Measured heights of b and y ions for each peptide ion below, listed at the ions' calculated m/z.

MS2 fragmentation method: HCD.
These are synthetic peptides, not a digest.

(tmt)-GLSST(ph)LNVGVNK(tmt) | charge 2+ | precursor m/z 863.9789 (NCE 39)
376.276(10000) y1
646.409(8198) y4
287.192(6899) b1
490.319(6899) y2
487.308(6401) b3
400.276(5400) b2
745.477(3501) y5
859.520(3000) y6
972.604(2100) y7
574.340(2000) b4
589.387(1600) y3

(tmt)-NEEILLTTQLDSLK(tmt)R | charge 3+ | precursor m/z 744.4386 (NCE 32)
366.750(10000) y4(2+)
828.466(3301) b5
715.382(2600) b4
1029.098(2200) b14(2+)
941.551(1899) b6
175.119(1801) y1
602.298(1801) b3
880.030(1500) y13(2+)
815.509(1400) y12(2+)
1499.815(1400) b11
758.967(1300) y11(2+)
473.256(1200) b2
944.551(1200) y14(2+)
702.425(1100) y10(2+)
344.213(900) b1
847.520(800) y5
595.359(700) y8(2+)
645.883(700) y9(2+)
960.604(700) y6
1042.598(700) b7
1290.758(600) y9
424.264(500) y5(2+)
1189.710(500) y8
544.835(400) y7(2+)
1088.662(400) y7
1403.842(400) y10
480.806(300) y6(2+)
323.234(200) y3(2+)
532.377(200) y2
1143.646(200) b8
1271.704(200) b9
1516.926(200) y11
645.461(100) y3

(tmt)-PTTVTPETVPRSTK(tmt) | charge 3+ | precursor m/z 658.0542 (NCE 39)
509.316(10000) y7(2+)
729.434(8301) b5
628.387(5898) b4
529.318(4900) b3
564.355(4299) y3
1243.721(4099) y9
409.258(3999) y5(2+)
622.364(3701) y9(2+)
376.276(3101) y1
428.271(2600) b2
672.888(2200) y10(2+)
955.530(1899) b7
477.323(1700) y2
772.946(1600) y12(2+)
817.509(1600) y5
823.470(1500) y13(2+)
1344.768(1500) y10
458.793(1400) y6(2+)
722.422(1200) y11(2+)
1056.578(1200) b8
704.904(700) b11(2+)
1017.625(600) y7
327.223(400) b1
916.578(400) y6
1155.646(400) b9
1443.837(400) y11
1146.668(300) y8
360.732(200) y4(2+)
573.838(200) y8(2+)
798.943(200) b13(2+)
1544.885(200) y12

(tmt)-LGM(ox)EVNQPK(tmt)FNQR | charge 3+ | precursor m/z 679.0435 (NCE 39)
175.119(10000) y1
343.254(8027) b1
509.803(7368) y6(2+)
1018.600(6709) y6
400.276(5659) b2
680.388(4736) y9(2+)
676.354(4604) b4
744.910(4343) y10(2+)
564.289(3027) y4
630.854(2236) y8(2+)
417.220(2106) y3
303.178(1974) y2
547.311(1974) b3
1260.701(1578) y8
573.833(1448) y7(2+)
775.422(1316) b5
921.547(1184) y5
889.465(789) b6

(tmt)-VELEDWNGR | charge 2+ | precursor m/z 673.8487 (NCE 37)
532.263(10000) y4
815.435(8198) b5
458.281(3501) b2
329.239(2400) b1
175.119(2100) y1
1018.459(2000) y8
700.408(1899) b4
571.365(1700) b3
647.290(1600) y5
889.416(1600) y7
232.140(800) y2
1001.514(700) b6
346.183(600) y3
776.332(600) y6
1115.557(400) b7

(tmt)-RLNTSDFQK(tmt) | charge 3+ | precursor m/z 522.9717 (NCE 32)
458.756(10000) b6(2+)
651.403(3601) y3
376.276(2600) y1
504.334(2100) y2
532.290(900) b7(2+)
766.430(600) y4
326.205(500) y3(2+)
401.243(500) b5(2+)
596.320(500) b8(2+)
916.505(500) b6
307.203(300) b3(2+)
357.727(300) b4(2+)
853.462(300) y5
193.639(200) b1(2+)
252.671(200) y2(2+)
383.718(100) y4(2+)
386.271(100) b1

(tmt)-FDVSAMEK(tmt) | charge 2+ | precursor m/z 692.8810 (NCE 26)
492.266(10000) b2
893.496(7798) y6
794.428(4500) y5
376.276(4199) y1
591.334(3601) b3
1009.486(3501) b7
1008.523(3201) y7
377.239(2800) b1
678.366(2200) b4
707.396(2100) y4
636.359(1899) y3
749.403(1600) b5
880.444(1500) b6
505.318(1400) y2

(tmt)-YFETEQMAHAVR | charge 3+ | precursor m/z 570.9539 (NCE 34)
553.320(10000) y5
482.283(8398) y4
669.345(7402) b3
684.361(6602) y6
345.224(5000) y3
770.392(5000) b4
899.435(4600) b5
241.645(4500) y4(2+)
540.302(4299) b2
812.420(3101) y7
1027.493(2900) b6
175.119(2800) y1
393.234(2600) b1
277.164(1899) y5(2+)
274.187(1300) y2
342.684(1200) y6(2+)
941.462(800) y8
1158.534(600) b7
1229.571(600) b8
406.713(500) y7(2+)
521.759(400) y9(2+)
683.819(400) b9(2+)
471.235(300) y8(2+)
1042.510(300) y9
659.814(200) y11(2+)
719.337(200) b10(2+)
768.871(200) b11(2+)

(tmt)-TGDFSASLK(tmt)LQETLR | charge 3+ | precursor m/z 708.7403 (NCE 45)
503.266(10000) b3
175.119(7598) y1
737.367(2900) b5
389.251(2500) y3
895.436(2400) b7
650.335(2300) b4
683.393(2300) b9(2+)
808.404(1899) b6
331.218(1500) b1
759.436(1500) y6
288.203(1200) y2
646.352(1200) y5
1008.520(1200) b8
518.293(1000) y4
388.239(900) b2
811.477(900) y12(2+)
803.964(600) b11(2+)
1116.694(600) y7
1316.810(600) y9
868.991(400) y13(2+)
1387.847(400) y10
1474.879(400) y11
658.909(300) y9(2+)
739.935(300) b10(2+)
1229.778(300) y8
615.393(200) y8(2+)
694.427(200) y10(2+)
737.943(200) y11(2+)
975.551(200) b14(2+)

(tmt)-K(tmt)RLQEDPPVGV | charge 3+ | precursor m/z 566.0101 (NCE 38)
614.874(10000) b6(2+)
663.401(3501) b7(2+)
175.108(1700) y2
118.086(800) y1
468.282(800) y5
711.927(800) b8(2+)
761.461(600) b9(2+)
557.361(500) b5(2+)
789.972(500) b10(2+)
371.229(200) y4
492.840(200) b4(2+)
1228.741(100) b6

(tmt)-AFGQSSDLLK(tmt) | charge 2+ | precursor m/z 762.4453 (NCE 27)
602.444(10000) y3
376.276(8901) y1
301.207(7300) b1
922.447(6899) b7
448.276(3799) b2
633.356(3201) b4
489.360(3000) y2
891.535(2500) y6
1076.615(2100) y8
1035.531(2000) b8
1223.683(2000) y9
1148.615(1899) b9
505.297(1700) b3
720.388(1500) b5
804.503(1400) y5
717.471(1300) y4
807.420(800) b6
1019.593(500) y7
612.345(300) y9(2+)

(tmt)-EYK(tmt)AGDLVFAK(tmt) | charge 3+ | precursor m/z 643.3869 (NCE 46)
561.813(10000) b6(2+)
359.213(2800) b1
594.381(2600) y3
376.276(2500) y1
447.313(2100) y2
618.355(1300) b7(2+)
1122.620(1300) b6
522.276(1200) b2
693.450(700) y4
440.271(600) b3(2+)
667.890(600) b8(2+)
806.534(600) y5
504.300(400) b5(2+)
879.534(400) b3
475.789(300) b4(2+)
978.582(300) y7
1049.619(300) y8
1235.704(200) b7
525.313(100) y8(2+)